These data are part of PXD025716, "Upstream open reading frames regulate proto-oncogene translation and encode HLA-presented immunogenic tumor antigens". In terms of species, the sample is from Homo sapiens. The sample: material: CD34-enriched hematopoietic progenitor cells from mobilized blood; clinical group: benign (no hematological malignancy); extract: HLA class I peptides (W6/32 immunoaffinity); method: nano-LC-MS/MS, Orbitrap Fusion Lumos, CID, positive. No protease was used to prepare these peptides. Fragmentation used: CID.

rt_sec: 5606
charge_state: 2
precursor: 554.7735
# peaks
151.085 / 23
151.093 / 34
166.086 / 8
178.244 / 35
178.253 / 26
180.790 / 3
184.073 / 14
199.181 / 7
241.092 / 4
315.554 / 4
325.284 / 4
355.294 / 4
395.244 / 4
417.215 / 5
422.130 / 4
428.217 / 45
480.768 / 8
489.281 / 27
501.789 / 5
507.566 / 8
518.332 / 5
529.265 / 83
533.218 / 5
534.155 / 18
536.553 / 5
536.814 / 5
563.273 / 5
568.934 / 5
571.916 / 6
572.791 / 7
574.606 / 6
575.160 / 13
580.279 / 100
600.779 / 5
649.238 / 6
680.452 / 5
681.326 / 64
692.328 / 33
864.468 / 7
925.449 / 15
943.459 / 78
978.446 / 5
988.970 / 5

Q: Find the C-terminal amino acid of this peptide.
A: Phenylalanine (F).

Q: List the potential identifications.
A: ATLMYTYVF [almost certain]

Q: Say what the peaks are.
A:
* 166.086 = y1
* 428.217 = y3
* 529.265 = y4
* 692.328 = y5
* 417.215 = b4
* 580.279 = b5
* 681.326 = b6
* 943.459 = b8
* 925.449 = b8-18

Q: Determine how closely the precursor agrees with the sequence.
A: Calculation gives m/z 554.7728, hence an error of +1.2 ppm.

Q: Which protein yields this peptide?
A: E3 ubiquitin-protein ligase ARIH1 (ARIH1, Q9Y4X5), residues 470 to 478.

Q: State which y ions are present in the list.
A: y1, y3, y4 and y5.

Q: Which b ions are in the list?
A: b4, b5, b6 and b8.